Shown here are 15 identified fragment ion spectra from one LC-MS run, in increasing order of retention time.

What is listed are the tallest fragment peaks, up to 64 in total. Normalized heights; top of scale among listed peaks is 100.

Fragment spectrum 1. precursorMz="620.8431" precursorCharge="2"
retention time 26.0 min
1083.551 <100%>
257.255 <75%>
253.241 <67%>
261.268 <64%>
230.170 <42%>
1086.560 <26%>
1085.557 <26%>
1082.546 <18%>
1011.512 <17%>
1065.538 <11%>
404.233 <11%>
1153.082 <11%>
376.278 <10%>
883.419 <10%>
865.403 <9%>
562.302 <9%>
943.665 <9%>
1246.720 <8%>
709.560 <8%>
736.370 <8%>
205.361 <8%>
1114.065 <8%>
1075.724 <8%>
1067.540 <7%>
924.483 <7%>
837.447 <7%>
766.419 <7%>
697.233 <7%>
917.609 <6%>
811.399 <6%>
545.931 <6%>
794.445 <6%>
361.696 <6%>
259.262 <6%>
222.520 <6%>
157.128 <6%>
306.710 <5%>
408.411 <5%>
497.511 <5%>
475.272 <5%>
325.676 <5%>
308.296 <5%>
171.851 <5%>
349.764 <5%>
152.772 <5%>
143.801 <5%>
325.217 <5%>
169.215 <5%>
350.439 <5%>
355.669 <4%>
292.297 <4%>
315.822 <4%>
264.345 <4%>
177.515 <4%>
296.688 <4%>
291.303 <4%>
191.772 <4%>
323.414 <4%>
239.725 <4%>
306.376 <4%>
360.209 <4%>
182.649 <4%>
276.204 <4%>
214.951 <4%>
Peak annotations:
  230.170 intact tag
  404.233 b2
  376.278 y1
  865.403 b7
  562.302 b4
  736.370 b6
  924.483 y7
  837.447 y6
  766.419 y5
  475.272 b3
Proposed sequence: (tmt)-SSASSSEK(tmt)
Chance of being right: 90%
PTMs: a TMT 6/10/11-plex tag on the N-terminus and a TMT 6/10/11-plex tag on K8
Precursor error: +0.3 ppm
Backbone bonds with an ion: 6 of 7
Observed mass: 1239.672 Da
Stretches of unproven order: none

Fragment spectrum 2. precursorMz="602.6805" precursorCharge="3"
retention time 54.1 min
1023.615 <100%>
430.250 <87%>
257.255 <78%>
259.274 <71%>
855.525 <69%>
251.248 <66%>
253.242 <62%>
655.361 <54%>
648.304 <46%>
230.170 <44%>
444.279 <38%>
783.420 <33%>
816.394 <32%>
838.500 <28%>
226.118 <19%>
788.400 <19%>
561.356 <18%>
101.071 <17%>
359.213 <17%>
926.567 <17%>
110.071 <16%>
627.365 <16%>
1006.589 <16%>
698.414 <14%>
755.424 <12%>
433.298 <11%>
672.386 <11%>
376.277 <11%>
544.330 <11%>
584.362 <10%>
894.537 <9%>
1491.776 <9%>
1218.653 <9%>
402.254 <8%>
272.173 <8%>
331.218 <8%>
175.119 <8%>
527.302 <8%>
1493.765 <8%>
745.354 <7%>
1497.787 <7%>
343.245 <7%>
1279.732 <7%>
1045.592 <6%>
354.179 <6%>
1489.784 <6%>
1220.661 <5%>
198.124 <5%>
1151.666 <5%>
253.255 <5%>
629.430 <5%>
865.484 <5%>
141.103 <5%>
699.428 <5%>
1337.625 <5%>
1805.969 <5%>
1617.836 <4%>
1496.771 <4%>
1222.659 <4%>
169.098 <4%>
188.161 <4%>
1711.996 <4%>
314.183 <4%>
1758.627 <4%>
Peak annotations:
  1023.615 y7
  430.250 b2
  855.525 y5
  655.361 b4
  230.170 intact tag
  783.420 b5
  838.500 y5-17
  101.071 imm Q
  359.213 b1
  926.567 y6
  627.365 a4
  1006.589 y7-17
  755.424 a5
  584.362 internal PEK(tmt)
  402.254 a2
  272.173 y2
  331.218 a1
  175.119 y1
  527.302 b3
  1279.732 y9
  354.179 internal PQQ
  1151.666 y8
  629.430 y3
Proposed sequence: (tmt)-EAPQQPAPEK(tmt)PR
Chance of being right: 99%
PTMs: a TMT 6/10/11-plex tag on the N-terminus and a TMT 6/10/11-plex tag on K10
Precursor error: -0.3 ppm
Backbone bonds with an ion: 10 of 11
Observed mass: 1805.020 Da
Stretches of unproven order: P8-E9

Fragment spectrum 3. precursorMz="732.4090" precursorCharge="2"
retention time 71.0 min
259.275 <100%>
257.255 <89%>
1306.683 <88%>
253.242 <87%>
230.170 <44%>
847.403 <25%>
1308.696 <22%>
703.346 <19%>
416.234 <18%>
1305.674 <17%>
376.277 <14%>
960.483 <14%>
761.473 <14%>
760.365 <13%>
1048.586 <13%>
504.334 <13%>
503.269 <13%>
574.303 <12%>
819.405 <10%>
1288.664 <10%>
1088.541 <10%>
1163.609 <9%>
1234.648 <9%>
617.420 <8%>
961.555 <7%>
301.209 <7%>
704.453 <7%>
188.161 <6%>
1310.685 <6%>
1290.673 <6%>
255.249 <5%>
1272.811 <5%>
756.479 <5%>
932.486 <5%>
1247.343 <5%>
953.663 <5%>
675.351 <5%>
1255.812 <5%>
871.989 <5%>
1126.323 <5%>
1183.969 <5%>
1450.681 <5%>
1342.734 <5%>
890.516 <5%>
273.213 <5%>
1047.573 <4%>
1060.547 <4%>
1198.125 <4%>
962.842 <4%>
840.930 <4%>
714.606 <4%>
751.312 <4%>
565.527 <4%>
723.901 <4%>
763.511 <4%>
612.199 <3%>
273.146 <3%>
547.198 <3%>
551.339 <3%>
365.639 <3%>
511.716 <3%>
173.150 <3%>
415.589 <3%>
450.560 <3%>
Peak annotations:
  230.170 intact tag
  847.403 b7
  703.346 b5
  416.234 b2
  376.277 y1
  960.483 b8
  761.473 y5
  760.365 b6
  1048.586 y8
  504.334 y2
  503.269 b3
  574.303 b4
  819.405 a7
  1088.541 b9
  1163.609 y9
  617.420 y3
  961.555 y7
  301.209 b1
  704.453 y4
  932.486 a8
  675.351 a5
  890.516 y6
  273.213 a1
  1060.547 a9
  723.901 prec-17(2+)
Proposed sequence: (tmt)-ADSAEGSLQK(tmt)
Chance of being right: 99%
PTMs: a TMT 6/10/11-plex tag on the N-terminus and a TMT 6/10/11-plex tag on K10
Precursor error: +0.1 ppm
Backbone bonds with an ion: 9 of 9
Observed mass: 1462.803 Da
Stretches of unproven order: none

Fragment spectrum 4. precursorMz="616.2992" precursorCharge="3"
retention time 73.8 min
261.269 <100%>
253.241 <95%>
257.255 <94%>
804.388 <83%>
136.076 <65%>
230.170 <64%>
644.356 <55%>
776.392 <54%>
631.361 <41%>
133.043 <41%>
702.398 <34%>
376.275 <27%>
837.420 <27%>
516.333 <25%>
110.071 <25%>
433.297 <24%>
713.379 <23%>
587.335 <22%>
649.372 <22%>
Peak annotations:
  804.388 b6
  136.076 imm Y
  230.170 intact tag
  644.356 b5
  776.392 a6
  631.361 y4-18
  133.043 imm C(cam)
  702.398 y5-18
  376.275 y1
  516.333 y3-18
  433.297 y2
  587.335 b4
  649.372 y4
Proposed sequence: (tmt)-VNSGGC(cam)YC(cam)ADTGK(tmt)
Chance of being right: 99%
PTMs: a TMT 6/10/11-plex tag on the N-terminus, carbamidomethylation on C6, carbamidomethylation on C8 and a TMT 6/10/11-plex tag on K13
Precursor error: +0.1 ppm
Backbone bonds with an ion: 6 of 12
Observed mass: 1845.876 Da
Stretches of unproven order: V1-G4, Y7-A9, D10-T11

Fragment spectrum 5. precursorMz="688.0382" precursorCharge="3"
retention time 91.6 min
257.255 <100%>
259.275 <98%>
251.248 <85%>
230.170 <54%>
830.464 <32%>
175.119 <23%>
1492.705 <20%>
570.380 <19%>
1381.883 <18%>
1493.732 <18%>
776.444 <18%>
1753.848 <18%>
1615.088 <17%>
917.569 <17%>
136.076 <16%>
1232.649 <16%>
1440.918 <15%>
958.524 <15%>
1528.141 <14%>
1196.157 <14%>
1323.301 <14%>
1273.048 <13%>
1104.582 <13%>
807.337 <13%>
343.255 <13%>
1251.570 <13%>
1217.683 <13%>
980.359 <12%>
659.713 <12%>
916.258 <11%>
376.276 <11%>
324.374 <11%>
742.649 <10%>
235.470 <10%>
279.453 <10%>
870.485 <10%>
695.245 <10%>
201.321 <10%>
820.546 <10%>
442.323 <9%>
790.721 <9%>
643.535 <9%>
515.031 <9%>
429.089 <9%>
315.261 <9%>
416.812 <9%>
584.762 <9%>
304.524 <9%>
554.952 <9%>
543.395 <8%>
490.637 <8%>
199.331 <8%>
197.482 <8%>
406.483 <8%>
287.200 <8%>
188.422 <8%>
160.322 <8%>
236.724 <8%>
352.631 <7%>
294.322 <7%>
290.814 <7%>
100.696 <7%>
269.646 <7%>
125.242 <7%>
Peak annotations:
  230.170 intact tag
  830.464 b5
  175.119 y1
  1492.705 y10
  570.380 b3
  776.444 y4
  1232.649 y8
  958.524 b6
  1104.582 y7
  343.255 b1
  442.323 b2
  315.261 a1
Proposed sequence: (tmt)-LVQMEQEQAEK(tmt)DR
Chance of being right: 99%
PTMs: a TMT 6/10/11-plex tag on the N-terminus and a TMT 6/10/11-plex tag on K11
Precursor error: -0.1 ppm
Backbone bonds with an ion: 7 of 12
Observed mass: 2061.093 Da
Stretches of unproven order: M4-E5, E7-A9, E10-D12

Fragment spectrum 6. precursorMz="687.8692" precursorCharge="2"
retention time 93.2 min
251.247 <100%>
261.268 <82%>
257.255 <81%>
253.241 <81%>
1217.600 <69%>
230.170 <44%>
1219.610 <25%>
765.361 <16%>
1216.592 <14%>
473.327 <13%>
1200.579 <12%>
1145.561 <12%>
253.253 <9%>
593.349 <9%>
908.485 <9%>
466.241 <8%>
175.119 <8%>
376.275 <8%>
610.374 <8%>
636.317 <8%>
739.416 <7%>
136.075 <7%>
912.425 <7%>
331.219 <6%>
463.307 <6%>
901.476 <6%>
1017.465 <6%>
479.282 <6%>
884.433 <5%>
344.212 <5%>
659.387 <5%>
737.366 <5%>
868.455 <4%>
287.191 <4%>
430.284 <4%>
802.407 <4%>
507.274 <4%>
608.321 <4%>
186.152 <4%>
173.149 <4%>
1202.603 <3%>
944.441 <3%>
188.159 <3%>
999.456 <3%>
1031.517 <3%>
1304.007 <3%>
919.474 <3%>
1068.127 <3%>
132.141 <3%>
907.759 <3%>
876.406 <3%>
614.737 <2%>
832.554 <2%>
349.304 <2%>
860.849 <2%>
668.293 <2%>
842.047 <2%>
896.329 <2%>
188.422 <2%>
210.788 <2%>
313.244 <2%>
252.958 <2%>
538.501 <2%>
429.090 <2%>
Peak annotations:
  230.170 intact tag
  765.361 b5
  593.349 y3-17
  376.275 y1
  610.374 y3
  636.317 b4
  739.416 y4
  136.075 imm Y
  912.425 b6
  463.307 y2
  479.282 a3
  884.433 a6
  344.212 b2
  737.366 a5
  868.455 y5
  287.191 b1
  507.274 b3
  608.321 a4
  999.456 b7
  1031.517 y6
Proposed sequence: (tmt)-GGYEEFSK(tmt)
Chance of being right: 90%
PTMs: a TMT 6/10/11-plex tag on the N-terminus and a TMT 6/10/11-plex tag on K8
Precursor error: +0.4 ppm
Backbone bonds with an ion: 7 of 7
Observed mass: 1373.724 Da
Stretches of unproven order: none
Probably mixed in: (tmt)-TVYISDYQR (2+), giving y1 175.119, b2 430.284, y3 466.241, y5 668.293, b6 908.485, y7 944.441

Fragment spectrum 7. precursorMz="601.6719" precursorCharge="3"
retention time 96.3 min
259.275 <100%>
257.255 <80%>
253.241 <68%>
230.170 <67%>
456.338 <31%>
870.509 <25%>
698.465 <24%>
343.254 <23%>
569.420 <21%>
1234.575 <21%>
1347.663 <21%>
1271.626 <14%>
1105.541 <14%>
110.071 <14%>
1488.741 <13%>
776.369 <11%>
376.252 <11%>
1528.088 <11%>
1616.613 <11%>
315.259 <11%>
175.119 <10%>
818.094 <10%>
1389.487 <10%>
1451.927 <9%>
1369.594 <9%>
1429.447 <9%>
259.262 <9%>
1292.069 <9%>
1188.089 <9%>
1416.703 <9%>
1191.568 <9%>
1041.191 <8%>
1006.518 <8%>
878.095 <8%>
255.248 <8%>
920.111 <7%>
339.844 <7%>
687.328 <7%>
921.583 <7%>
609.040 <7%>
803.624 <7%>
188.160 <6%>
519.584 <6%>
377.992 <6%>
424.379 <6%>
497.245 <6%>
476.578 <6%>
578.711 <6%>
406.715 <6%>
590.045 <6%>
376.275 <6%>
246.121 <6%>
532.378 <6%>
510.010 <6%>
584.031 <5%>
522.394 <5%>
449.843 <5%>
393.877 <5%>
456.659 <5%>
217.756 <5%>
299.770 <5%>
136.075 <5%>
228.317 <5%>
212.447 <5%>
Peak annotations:
  230.170 intact tag
  456.338 b2
  870.509 b6
  698.465 b4
  343.254 b1
  569.420 b3
  1234.575 y10
  1347.663 y11
  1271.626 b11
  1105.541 y9
  315.259 a1
  175.119 y1
  532.378 y2
Proposed sequence: (tmt)-LLIEGDGGGDDK(tmt)R
Chance of being right: 99%
PTMs: a TMT 6/10/11-plex tag on the N-terminus and a TMT 6/10/11-plex tag on K12
Precursor error: -0.1 ppm
Backbone bonds with an ion: 7 of 12
Observed mass: 1801.994 Da
Stretches of unproven order: G5-D6, G7-D11

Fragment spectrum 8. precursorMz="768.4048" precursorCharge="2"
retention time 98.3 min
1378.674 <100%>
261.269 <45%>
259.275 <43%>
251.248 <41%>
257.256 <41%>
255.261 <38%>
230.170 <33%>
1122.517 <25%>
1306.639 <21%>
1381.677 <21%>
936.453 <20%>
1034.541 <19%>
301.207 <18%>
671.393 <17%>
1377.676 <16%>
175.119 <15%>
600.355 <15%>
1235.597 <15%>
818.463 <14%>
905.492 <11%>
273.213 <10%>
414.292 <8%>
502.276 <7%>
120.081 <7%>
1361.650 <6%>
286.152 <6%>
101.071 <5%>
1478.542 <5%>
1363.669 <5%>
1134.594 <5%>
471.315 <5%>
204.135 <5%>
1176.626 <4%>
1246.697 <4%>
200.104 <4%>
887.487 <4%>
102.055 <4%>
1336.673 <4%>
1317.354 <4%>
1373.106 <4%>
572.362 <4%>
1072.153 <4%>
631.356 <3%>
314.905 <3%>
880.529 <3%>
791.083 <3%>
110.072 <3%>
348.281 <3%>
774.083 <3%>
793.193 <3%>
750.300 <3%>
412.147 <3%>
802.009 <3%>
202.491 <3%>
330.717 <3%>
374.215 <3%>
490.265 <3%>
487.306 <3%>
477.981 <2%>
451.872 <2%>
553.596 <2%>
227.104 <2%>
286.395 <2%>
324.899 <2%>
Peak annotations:
  230.170 intact tag
  1122.517 y10
  936.453 y8
  1034.541 b8
  301.207 b1
  671.393 b5
  175.119 y1
  600.355 b4
  1235.597 y11
  818.463 b6
  905.492 b7
  273.213 a1
  414.292 b2
  502.276 y4
  120.081 imm F
  286.152 y2-17
  101.071 imm Q
  471.315 b3
  887.487 b7-18
  102.055 imm E
  572.362 a4
  374.215 y3
Proposed sequence: (tmt)-ALGEAFSEQAQR
Chance of being right: 99%
PTMs: a TMT 6/10/11-plex tag on the N-terminus
Precursor error: +0.5 ppm
Backbone bonds with an ion: 10 of 11
Observed mass: 1534.795 Da
Stretches of unproven order: A10-Q11

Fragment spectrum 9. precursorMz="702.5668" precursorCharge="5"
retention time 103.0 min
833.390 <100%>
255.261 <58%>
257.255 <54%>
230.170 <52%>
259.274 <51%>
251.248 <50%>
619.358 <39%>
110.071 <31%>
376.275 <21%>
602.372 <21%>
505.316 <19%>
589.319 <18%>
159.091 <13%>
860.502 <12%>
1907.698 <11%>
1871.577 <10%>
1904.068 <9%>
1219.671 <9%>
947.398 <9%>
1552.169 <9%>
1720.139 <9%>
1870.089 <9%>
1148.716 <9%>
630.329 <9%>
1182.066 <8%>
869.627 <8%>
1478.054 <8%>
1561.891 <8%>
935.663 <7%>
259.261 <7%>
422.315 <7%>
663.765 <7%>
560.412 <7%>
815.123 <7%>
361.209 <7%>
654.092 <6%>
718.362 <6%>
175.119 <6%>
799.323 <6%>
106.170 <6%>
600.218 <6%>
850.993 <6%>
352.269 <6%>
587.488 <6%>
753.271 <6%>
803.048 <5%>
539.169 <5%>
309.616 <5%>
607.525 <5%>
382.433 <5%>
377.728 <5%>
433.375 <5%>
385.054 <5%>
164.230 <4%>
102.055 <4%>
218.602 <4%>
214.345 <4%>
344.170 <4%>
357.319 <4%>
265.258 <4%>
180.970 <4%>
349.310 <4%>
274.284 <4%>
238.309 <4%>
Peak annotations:
  833.390 b5
  230.170 intact tag
  619.358 y3
  110.071 imm H
  376.275 y1
  505.316 y2
  589.319 b3
  860.502 y6
  361.209 b1
  718.362 b4
  102.055 imm E
Proposed sequence: (tmt)-MVEEDHSK(tmt)FNAADEDK(tmt)DGALNEK(tmt)
Chance of being right: 90%
PTMs: a TMT 6/10/11-plex tag on the N-terminus, a TMT 6/10/11-plex tag on K8, a TMT 6/10/11-plex tag on K16 and a TMT 6/10/11-plex tag on K23
Precursor error: +0.4 ppm
Backbone bonds with an ion: 8 of 22
Observed mass: 3507.798 Da
Stretches of unproven order: V2-E3, H6-D17, G18-L20

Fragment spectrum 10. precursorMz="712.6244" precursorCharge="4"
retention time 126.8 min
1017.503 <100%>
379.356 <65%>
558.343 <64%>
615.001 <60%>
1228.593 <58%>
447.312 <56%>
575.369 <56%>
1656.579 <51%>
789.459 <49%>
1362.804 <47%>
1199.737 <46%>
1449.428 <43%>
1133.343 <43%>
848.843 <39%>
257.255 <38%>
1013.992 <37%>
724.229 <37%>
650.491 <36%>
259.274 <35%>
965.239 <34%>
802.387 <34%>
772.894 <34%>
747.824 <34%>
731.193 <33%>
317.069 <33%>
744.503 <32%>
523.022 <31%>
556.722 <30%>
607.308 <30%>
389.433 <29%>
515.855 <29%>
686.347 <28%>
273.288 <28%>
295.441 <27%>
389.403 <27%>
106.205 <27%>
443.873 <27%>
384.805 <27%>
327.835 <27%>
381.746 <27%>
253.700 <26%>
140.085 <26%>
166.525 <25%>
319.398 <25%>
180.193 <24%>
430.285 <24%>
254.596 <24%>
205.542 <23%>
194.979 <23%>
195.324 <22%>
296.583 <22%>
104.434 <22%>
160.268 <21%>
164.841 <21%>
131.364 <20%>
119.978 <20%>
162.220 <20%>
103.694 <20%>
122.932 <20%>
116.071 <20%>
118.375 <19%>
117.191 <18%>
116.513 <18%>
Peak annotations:
  1017.503 b7
  558.343 b3
  1228.593 b9-17
  447.312 y2
  575.369 y3
  789.459 y5
  430.285 b2
Proposed sequence: (tmt)-SIQTENDLDNTQTQLQDVQAK(tmt)
Chance of being right: 90%
PTMs: a TMT 6/10/11-plex tag on the N-terminus and a TMT 6/10/11-plex tag on K21
Precursor error: +0.8 ppm
Backbone bonds with an ion: 6 of 20
Observed mass: 2846.468 Da
Stretches of unproven order: S1-I2, T4-D7, L8-Q16, D17-V18, A20-K21

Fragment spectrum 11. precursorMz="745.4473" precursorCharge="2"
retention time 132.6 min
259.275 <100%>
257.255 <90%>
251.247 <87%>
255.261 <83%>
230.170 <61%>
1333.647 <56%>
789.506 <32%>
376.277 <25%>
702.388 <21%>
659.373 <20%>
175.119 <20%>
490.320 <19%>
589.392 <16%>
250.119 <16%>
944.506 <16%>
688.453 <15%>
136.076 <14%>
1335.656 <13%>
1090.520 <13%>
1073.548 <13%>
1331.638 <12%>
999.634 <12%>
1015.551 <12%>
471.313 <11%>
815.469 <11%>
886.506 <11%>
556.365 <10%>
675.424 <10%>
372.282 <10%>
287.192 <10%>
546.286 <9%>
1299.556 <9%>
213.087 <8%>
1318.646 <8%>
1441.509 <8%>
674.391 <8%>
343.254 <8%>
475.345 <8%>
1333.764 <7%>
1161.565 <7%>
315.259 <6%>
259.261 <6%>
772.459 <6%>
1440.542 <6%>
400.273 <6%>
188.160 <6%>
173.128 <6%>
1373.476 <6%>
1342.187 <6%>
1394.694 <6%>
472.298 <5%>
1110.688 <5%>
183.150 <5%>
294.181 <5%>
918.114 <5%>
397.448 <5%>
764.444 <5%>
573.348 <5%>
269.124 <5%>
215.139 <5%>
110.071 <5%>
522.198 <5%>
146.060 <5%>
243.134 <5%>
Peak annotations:
  230.170 intact tag
  376.277 y1
  702.388 b4
  1015.551 b7
  815.469 b5
  886.506 b6
  675.424 y4
  674.391 a4
  343.254 b1
  475.345 y2
  315.259 a1
  472.298 b2
  573.348 b3
Proposed sequence: (tmt)-LETELAEVK(tmt)
Chance of being right: 90%
PTMs: a TMT 6/10/11-plex tag on the N-terminus and a TMT 6/10/11-plex tag on K9
Precursor error: -0.3 ppm
Backbone bonds with an ion: 8 of 8
Observed mass: 1488.880 Da
Stretches of unproven order: none

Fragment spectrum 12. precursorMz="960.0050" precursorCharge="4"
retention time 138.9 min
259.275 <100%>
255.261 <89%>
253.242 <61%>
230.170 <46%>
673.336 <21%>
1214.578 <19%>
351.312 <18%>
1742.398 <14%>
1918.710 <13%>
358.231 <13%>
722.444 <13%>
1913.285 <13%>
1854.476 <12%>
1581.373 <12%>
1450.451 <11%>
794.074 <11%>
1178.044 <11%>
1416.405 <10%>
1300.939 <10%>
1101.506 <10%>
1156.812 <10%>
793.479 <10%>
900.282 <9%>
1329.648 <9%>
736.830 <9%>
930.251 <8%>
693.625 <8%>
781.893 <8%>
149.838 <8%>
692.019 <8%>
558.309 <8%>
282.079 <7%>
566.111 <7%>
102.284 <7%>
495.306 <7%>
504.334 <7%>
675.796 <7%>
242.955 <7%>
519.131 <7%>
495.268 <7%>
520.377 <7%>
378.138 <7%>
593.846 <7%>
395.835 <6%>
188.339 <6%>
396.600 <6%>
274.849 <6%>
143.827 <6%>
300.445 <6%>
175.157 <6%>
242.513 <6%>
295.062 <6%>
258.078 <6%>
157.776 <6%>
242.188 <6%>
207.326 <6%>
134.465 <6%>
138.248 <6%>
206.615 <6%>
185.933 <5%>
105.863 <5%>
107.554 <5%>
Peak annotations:
  230.170 intact tag
  673.336 b4
  1214.578 b9
  358.231 b1
  722.444 y4
  1101.506 b8
  793.479 y5
  558.309 b3
  504.334 y2
Proposed sequence: (tmt)-QAEDDNQALK(tmt)DQLEEEEDQK(tmt)AAFQK(tmt)
Chance of being right: 90%
PTMs: a TMT 6/10/11-plex tag on the N-terminus, a TMT 6/10/11-plex tag on K10, a TMT 6/10/11-plex tag on K20 and a TMT 6/10/11-plex tag on K25
Precursor error: +0.6 ppm
Backbone bonds with an ion: 8 of 24
Observed mass: 3835.991 Da
Stretches of unproven order: A2-E3, D5-A8, K10-K20, A22-F23, Q24-K25

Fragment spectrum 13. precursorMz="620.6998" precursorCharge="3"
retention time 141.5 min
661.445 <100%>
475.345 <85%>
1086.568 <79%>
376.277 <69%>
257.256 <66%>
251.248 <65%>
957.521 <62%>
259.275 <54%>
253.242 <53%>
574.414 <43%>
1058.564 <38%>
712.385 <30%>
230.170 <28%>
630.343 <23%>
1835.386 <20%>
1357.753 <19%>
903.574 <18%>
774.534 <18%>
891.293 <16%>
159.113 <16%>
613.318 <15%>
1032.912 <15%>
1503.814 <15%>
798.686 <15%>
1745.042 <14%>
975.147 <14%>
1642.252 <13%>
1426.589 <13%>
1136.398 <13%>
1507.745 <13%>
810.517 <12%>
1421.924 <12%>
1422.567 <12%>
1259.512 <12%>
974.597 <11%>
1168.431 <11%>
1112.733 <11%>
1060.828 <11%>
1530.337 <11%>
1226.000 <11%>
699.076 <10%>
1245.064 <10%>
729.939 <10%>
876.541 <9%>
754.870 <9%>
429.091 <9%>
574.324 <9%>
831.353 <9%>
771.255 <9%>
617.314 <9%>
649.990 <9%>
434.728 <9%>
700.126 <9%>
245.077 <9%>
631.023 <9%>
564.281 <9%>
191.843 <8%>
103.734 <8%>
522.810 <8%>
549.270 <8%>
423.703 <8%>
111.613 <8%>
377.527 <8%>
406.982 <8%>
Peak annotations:
  661.445 y4
  475.345 y2
  1086.568 b7
  376.277 y1
  957.521 b6
  574.414 y3
  1058.564 a7
  712.385 b4-17
  230.170 intact tag
  630.343 b3
  903.574 y6
  774.534 y5
  613.318 b3-17
Proposed sequence: (tmt)-REDVLDELSVVK(tmt)
Chance of being right: 99%
PTMs: a TMT 6/10/11-plex tag on the N-terminus and a TMT 6/10/11-plex tag on K12
Precursor error: +0.3 ppm
Backbone bonds with an ion: 7 of 11
Observed mass: 1859.078 Da
Stretches of unproven order: R1-D3, V4-D6

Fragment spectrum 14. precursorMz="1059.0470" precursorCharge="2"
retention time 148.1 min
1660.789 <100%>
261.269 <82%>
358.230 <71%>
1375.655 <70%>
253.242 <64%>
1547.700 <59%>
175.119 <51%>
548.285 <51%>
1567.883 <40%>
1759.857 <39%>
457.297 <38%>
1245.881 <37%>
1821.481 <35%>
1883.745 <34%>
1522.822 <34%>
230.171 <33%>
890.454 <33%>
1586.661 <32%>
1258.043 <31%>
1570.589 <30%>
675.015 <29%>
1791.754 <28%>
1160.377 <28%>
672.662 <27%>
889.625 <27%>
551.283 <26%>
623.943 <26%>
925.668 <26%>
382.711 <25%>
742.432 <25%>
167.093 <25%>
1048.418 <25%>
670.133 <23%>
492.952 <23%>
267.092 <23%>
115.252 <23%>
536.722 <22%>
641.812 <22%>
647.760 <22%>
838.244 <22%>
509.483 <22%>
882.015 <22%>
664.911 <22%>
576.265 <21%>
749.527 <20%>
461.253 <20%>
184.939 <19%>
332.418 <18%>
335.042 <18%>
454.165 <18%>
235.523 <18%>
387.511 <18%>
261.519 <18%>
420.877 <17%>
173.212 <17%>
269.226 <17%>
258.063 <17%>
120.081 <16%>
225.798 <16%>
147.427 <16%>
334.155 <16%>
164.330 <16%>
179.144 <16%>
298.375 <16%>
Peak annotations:
  1660.789 y14
  358.230 b1
  1375.655 y11
  1547.700 y13
  175.119 y1
  548.285 y4
  1759.857 y15
  457.297 b2
  230.171 intact tag
  742.432 b5
Proposed sequence: (tmt)-QVIGDQNQTIQDLMER
Chance of being right: 90%
PTMs: a TMT 6/10/11-plex tag on the N-terminus
Precursor error: +0.4 ppm
Backbone bonds with an ion: 6 of 15
Observed mass: 2116.079 Da
Stretches of unproven order: G4-D5, Q6-D12, L13-E15

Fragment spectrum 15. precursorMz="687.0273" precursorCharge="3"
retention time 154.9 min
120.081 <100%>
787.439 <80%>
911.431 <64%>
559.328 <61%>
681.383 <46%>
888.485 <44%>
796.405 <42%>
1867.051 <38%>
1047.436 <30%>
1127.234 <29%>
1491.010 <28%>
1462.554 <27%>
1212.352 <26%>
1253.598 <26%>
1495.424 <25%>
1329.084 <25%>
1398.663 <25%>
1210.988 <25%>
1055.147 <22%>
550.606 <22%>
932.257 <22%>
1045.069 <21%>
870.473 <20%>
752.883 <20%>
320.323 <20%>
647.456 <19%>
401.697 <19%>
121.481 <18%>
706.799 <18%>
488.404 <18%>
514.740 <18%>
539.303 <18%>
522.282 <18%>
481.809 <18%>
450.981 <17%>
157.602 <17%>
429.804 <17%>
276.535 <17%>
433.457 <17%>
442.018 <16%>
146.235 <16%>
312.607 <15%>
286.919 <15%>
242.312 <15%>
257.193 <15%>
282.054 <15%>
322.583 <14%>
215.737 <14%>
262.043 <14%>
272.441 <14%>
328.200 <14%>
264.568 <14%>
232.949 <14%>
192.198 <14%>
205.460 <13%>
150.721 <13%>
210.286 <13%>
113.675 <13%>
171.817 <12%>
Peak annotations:
  120.081 imm F
  787.439 b5
  911.431 y8
  559.328 b3
  681.383 y6
  888.485 b6
  796.405 y7
  870.473 b6-18
  539.303 y4
  522.282 y4-17
Proposed sequence: (tmt)-TVELDTFLDDAAVQHR
Chance of being right: 90%
PTMs: a TMT 6/10/11-plex tag on the N-terminus
Precursor error: +0.8 ppm
Backbone bonds with an ion: 7 of 15
Observed mass: 2058.060 Da
Stretches of unproven order: T1-E3, L4-D5, F7-L8, V13-R16

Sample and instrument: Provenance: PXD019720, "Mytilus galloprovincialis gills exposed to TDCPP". The sample is from Mytilus galloprovincialis. The sample: run type: fraction series; material: gills; mixed conditions: control, solvent control (acetone) and TDCPP 10 µg/L at 7 and 28 days; extract: high pH reversed-phase peptide fraction; fraction: fraction 3. Cleaved with trypsin. The experiment used LTQ Orbitrap Elite as its mass spectrometer.